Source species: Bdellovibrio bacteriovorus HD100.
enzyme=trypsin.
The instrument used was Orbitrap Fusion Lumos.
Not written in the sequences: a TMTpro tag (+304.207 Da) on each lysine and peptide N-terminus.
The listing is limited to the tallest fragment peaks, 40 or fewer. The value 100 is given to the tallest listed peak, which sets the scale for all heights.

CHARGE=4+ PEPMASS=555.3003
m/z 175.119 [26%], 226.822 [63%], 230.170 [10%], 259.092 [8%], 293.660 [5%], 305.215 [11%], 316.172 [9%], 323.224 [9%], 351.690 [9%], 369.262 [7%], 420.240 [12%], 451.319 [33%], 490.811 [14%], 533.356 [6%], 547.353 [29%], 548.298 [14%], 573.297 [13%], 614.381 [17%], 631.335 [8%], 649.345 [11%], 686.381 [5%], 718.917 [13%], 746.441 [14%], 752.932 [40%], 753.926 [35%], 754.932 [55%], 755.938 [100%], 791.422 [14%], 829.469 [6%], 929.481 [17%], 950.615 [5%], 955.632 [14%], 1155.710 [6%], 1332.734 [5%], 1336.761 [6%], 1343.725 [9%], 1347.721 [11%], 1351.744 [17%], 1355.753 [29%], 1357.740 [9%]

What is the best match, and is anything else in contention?
DQTAALEEVQSQYK
Confidence: very high, 99%

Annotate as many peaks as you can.
451.319 is y1, 614.381 is y2, 548.298 is b2, 791.422 is b5, 420.240 is b1, 649.345 is b3, 305.215 is whole tag, 631.335 is b3-H2O, 829.469 is y4

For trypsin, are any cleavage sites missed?
No.

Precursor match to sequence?
The mass error is -2.4 ppm, as the calculated m/z is 555.3016.